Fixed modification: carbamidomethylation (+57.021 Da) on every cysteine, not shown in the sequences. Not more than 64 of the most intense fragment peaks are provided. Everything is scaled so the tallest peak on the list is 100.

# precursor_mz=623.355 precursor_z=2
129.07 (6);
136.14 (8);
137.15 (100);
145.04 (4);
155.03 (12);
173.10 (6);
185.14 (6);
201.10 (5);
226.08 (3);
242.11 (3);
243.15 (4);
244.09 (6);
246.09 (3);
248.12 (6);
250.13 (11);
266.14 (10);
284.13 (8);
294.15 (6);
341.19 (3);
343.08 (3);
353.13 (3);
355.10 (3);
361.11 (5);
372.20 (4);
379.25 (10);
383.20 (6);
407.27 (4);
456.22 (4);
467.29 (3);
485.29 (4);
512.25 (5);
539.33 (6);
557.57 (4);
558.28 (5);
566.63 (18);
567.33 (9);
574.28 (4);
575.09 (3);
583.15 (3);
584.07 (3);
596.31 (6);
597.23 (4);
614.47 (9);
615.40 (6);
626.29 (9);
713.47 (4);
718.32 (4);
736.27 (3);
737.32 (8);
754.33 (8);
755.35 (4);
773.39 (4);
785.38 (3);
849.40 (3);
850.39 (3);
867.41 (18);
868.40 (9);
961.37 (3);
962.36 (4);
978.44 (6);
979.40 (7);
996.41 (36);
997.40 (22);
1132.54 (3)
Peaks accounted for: {"137.15": "y1-H2O", "155.03": "y1", "250.13": "b2", "266.14": "y2-H2O", "284.13": "y2", "361.11": "b3-H2O", "379.25": "b3", "383.20": "y3", "512.25": "y4", "566.63": "y9²⁺", "614.47": "precursor-H2O²⁺", "626.29": "y5", "736.27": "y6-H2O", "737.32": "y6-NH3", "754.33": "y6", "755.35": "y6 13C", "849.40": "y7-H2O", "850.39": "y7-NH3", "867.41": "y7", "868.40": "y7 13C", "962.36": "b8", "978.44": "y8-H2O", "979.40": "y8-NH3", "996.41": "y8", "997.40": "y8 13C", "1132.54": "y9"}
Candidates:
1) LK[+8.0142]ELQNEVEK[+8.0142] (high, 99%)
Source protein: Polyadenylate-binding protein 2 (PABPN1, Q86U42) | Position in protein: 136-145 | Species: Homo sapiens | Stretches of unproven order: none

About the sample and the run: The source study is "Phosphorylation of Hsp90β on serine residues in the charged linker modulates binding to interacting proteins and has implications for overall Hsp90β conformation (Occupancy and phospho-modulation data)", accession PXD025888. Taxonomy: Homo sapiens. Run on Orbitrap Fusion. Fragments were measured at unit resolution, so match them within 0.5 m/z.